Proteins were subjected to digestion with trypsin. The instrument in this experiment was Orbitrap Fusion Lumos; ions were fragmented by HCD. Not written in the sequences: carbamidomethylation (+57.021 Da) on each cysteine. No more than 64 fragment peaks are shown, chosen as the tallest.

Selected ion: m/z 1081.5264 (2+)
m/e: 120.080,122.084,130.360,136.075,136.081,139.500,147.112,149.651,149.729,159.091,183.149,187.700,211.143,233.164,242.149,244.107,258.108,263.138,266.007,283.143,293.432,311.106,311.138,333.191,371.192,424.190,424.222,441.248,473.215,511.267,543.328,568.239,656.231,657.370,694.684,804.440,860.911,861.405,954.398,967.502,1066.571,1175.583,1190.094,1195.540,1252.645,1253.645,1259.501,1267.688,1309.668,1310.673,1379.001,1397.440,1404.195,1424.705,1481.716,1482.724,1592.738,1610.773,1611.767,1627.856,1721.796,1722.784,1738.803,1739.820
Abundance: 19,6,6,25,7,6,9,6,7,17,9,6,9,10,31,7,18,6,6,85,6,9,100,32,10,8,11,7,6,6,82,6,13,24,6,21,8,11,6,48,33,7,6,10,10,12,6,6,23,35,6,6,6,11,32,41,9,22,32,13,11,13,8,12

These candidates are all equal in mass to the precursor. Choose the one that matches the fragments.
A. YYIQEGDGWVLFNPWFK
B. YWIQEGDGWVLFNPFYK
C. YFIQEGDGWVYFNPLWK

C, sequence YFIQEGDGWVYFNPLWK.

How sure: 99%
Peaks accounted for:
120.08 imm(F)
136.08 imm(Y)
147.11 y(1)
159.09 imm(W)
183.15 internal-PL-28
211.14 internal-PL
242.15 internal-IQ
244.11 internal-GW
258.11 internal-QE
263.14 internal-VY
283.14 a(2)
311.14 b(2)
333.19 y(2)
371.19 internal-IQE
424.22 b(3)
511.27 internal-NPLW
543.33 y(4)
657.37 y(5)
804.44 y(6)
860.91 y(14)-18^2+
861.41 y(14)-17^2+
967.50 y(7)
1066.57 y(8)
1195.54 b(10)
1252.65 y(9)
1253.65 y(9) isotope
1309.67 y(10)
1310.67 y(10) isotope
1424.71 y(11)
1481.72 y(12)
1482.72 y(12) isotope
1592.74 y(13)-18
1610.77 y(13)
1611.77 y(13) isotope
1721.80 y(14)-17
1738.80 y(14)
1739.82 y(14) isotope